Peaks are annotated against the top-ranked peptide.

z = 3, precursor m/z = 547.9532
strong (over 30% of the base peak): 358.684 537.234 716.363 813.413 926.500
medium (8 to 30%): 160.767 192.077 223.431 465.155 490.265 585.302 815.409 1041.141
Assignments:
ion	m/z
y4	490.265
y6	716.363
y6++	358.684
b5	585.302
b7	813.413
b8	926.500
Proposed peptide: VREEAVELPEVSER - probable
Elemental formula: C69H116N20O26; Backbone bonds with an ion: 4 of 13; Source protein: glycine dehydrogenase (aminomethyl-transferring) (gcvPB, A0A0D8FXH1); Precursor neutral mass: 1640.838 Da; Order not shown by the fragments: V1-A5, V6-E7, P9-E10, V11-R14

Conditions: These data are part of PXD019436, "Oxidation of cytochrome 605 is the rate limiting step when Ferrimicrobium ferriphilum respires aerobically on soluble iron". Organism: Ferrimicrobium acidiphilum DSM 19497. Experimental condition: strain: DSM 19497; material: cells. The peptides come from proteins digested with trypsin. Acquisition details: instrument Orbitrap Fusion, fragmentation HCD.